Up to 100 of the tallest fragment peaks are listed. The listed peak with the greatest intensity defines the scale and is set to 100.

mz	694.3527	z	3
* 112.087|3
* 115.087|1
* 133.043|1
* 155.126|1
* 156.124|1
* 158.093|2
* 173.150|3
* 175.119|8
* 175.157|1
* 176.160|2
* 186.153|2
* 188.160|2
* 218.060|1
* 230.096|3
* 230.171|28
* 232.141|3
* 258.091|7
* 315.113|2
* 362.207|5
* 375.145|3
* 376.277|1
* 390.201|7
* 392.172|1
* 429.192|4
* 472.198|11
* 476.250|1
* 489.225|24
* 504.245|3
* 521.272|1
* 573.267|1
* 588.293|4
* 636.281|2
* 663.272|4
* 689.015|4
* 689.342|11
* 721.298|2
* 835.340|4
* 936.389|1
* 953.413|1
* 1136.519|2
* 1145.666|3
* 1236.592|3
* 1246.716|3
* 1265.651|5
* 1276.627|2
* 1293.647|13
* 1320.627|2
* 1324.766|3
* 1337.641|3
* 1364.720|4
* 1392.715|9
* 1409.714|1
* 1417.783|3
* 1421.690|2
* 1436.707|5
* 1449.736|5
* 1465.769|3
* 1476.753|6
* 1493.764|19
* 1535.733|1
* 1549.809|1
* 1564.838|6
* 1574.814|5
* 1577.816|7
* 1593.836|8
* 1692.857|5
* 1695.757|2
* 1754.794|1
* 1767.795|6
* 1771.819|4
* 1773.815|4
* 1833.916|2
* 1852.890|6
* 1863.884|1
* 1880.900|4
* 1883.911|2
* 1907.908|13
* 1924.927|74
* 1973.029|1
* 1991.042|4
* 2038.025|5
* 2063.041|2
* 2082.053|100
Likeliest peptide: [TMT6plex]-C[Carbamidomethyl]NC[Carbamidomethyl]GNTK[TMT6plex]VTVPC[Carbamidomethyl]GR
Estimated confidence: 0.99
Calculated mass: 2080.0382 Da
Intensity explained: 39%
Protein's organism: Homo sapiens
Neutral mass: 2080.036 Da
Fragment assignments: 175.119 is y1 +R; 232.141 is y2 +G; 392.172 is y3 +C[Carbamidomethyl]; 489.225 is y4 +P; 588.293 is y5 +V; 689.342 is y6 +T; 1145.666 is y8 +K[TMT6plex]V; 1246.716 is y9 +T; 1417.783 is y11 +GN; 1577.816 is y12 +C[Carbamidomethyl]; 390.201 is b1 +[TMT6plex]-C[Carbamidomethyl]; 504.245 is b2 +N; 721.298 is b4 +C[Carbamidomethyl]G; 835.340 is b5 +N; 936.389 is b6 +T; 1293.647 is b7 +K[TMT6plex]; 1392.715 is b8 +V; 1493.764 is b9 +T; 158.093 is y1-NH3; 375.145 is y3-NH3; 472.198 is y4-NH3; 1276.627 is b7-NH3; 1574.814 is b10-H2O; 362.207 is a1; 476.250 is a2; 636.281 is a3; 1265.651 is a7; 1364.720 is a8; 1465.769 is a9; 315.113 is PC[Carbamidomethyl]G internal; 112.087 is immonium R-NH3; 133.043 is immonium C(cam); 230.171 is tag ion

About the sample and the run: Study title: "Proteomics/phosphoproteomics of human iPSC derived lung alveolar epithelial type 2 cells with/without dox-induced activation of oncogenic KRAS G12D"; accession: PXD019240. The sample was prepared from Homo sapiens. Recorded for this sample: strain: iPSC line with NKX2-1 GFP and SFTPC tdTomato reporters; material: iPSC-derived alveolar epithelial type 2 cells; genotype: doxycycline-inducible KRAS G12D in AAVS1; extract: whole proteome; tmt mix: doxycycline vs vehicle. Digestion: trypsin. Acquisition was done on Q Exactive HF-X. Peaks come from MaxQuant's processed lists, in which most multiply charged fragments are given as 1+.